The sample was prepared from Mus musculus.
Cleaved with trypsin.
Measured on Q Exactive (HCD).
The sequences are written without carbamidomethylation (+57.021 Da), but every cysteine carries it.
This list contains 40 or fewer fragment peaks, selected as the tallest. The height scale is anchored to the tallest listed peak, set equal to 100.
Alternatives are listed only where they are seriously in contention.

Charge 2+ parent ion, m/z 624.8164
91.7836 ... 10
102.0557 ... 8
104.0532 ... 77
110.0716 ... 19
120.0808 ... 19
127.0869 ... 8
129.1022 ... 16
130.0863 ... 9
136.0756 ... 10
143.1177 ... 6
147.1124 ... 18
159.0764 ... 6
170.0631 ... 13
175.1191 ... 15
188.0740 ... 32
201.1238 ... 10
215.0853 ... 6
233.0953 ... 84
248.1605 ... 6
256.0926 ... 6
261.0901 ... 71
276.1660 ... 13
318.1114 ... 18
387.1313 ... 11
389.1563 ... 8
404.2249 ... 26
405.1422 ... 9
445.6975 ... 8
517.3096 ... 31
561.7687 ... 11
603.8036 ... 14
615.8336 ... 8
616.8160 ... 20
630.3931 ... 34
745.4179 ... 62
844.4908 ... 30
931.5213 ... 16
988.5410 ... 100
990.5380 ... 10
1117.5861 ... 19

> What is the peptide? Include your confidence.
MEGSVDLLQTR (prob. 99%)

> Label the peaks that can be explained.
* 102.0557 = Imm-E
* 104.0532 = Imm-M
* 175.1191 = y1
* 233.0953 = a2
* 261.0901 = b2
* 276.1660 = y2
* 318.1114 = b3
* 387.1313 = b4-H2O
* 404.2249 = y3
* 405.1422 = b4
* 517.3096 = y4
* 630.3931 = y5
* 745.4179 = y6
* 844.4908 = y7
* 931.5213 = y8
* 988.5410 = y9
* 1117.5861 = y10

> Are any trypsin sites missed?
It has none.

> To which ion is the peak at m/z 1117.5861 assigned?
The peak at m/z 1117.5861 comes from y10, that is, the last 10 residues (EGSVDLLQTR), charge 1+.

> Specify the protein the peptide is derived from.
Cyclic nucleotide-gated channel alpha-1 (Cnga1, P29974), residues 622 to 632.